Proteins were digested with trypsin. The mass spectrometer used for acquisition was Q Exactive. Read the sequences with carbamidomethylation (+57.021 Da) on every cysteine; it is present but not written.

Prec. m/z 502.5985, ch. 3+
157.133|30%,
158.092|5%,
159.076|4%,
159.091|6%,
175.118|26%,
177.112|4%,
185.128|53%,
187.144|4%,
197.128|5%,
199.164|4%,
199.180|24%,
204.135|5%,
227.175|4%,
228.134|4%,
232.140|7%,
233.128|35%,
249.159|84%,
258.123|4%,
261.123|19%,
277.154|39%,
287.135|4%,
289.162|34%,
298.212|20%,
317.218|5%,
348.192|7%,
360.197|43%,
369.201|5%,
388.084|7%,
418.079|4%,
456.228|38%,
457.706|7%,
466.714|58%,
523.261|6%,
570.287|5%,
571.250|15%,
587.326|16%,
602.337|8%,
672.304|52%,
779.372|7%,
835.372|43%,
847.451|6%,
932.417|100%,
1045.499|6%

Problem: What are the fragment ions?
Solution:
175.118: y1
232.140: y2
369.201: y3
456.228: y4
571.250: y5
672.304: y6
835.372: y7
932.417: y8
466.714: y8++
1045.499: y9
523.261: y9++
277.154: b2
348.192: b3
158.092: y1-NH3
457.706: y8-H2O++
249.159: a2
157.133: internal-LA-CO
185.128: internal-LA
199.180: internal-LL-CO
227.175: internal-LL
233.128: internal-PY-CO
261.123: internal-PY
298.212: internal-LAL

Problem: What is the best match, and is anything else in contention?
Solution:
- YLALLPYTDSHGR (prob. 99%)

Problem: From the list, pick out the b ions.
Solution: b2 and b3.

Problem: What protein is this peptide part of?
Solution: Small ribosomal subunit protein bS18 (rpsR, Q9HUN0), residues 64 to 76.

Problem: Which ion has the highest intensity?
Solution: At m/z 932.417 the ion is y8, which denotes the last 8 residues (PYTDSHGR), charge 1+.